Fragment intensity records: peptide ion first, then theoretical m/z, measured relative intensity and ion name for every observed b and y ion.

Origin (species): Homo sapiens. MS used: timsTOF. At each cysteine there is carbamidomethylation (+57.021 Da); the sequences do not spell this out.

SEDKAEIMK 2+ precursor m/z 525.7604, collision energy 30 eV
278.153	61	y2
332.109	24	b3
391.237	25	y3
460.204	39	b4
520.280	55	y4
531.241	53	b5
591.317	63	y5
660.284	100	b6
719.412	85	y6
773.368	40	b7
834.439	79	y7
904.408	41	b8
963.482	21	y8

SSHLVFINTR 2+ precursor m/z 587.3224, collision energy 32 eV
276.167	41	y2
312.130	26	b3
390.210	31	y3
425.214	47	b4
503.294	24	y4
524.283	18	b5
650.362	36	y5
671.351	13	b6
749.430	75	y6
784.435	9	b7
862.515	100	y7
898.478	18	b8
999.573	32	y8

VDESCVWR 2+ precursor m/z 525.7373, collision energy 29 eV
344.145	18	b3
361.198	34	y2
460.267	29	y3
620.297	16	y4
707.329	24	y5
836.372	81	y6
951.399	100	y7

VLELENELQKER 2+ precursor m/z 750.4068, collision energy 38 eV
342.202	70	b3
432.257	77	y3
455.286	32	b4
584.329	48	b5
673.399	71	y5
698.372	56	b6
802.442	36	y6
916.485	100	y7
1045.527	46	y8
1158.611	44	y9
1287.654	37	y10
1325.695	24	b11

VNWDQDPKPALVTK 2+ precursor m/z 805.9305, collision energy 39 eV
515.225	43	b4
628.403	100	y6
758.310	87	b6
853.551	72	y8
1080.511	83	b9
1096.636	60	y10

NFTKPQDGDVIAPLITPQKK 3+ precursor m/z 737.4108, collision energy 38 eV
262.119	61	b2
275.208	32	y2
357.729	39	y6^2+
414.271	36	y7^2+
416.203	25	b7^2+
444.714	9	b8^2+
462.797	38	y8^2+
491.261	20	b4
498.316	37	y9^2+
500.319	19	y4
502.228	23	b9^2+
551.762	45	b10^2+
554.858	37	y10^2+
588.314	34	b5
601.367	35	y5
604.392	28	y11^2+
608.304	22	b11^2+
643.822	42	b12^2+
692.349	30	b13^2+
714.451	20	y6
716.373	26	b6
747.930	28	y14^2+
805.433	29	b15^2+
827.535	48	y7
831.400	11	b7
860.486	15	y16^2+
888.421	16	b8
924.533	54	y17^2+
924.588	100	y8
975.057	17	y18^2+
995.625	24	y9
1003.448	52	b9
1102.516	33	b10
1108.709	18	y10
1207.777	12	y11
1215.600	22	b11
1286.638	10	b12
1322.804	13	y12

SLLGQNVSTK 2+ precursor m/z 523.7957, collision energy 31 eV
201.123	29	b2
314.207	46	b3
335.193	19	y3
434.261	22	y4
548.304	24	y5
676.362	27	y6
733.384	100	y7
846.468	57	y8
959.552	28	y9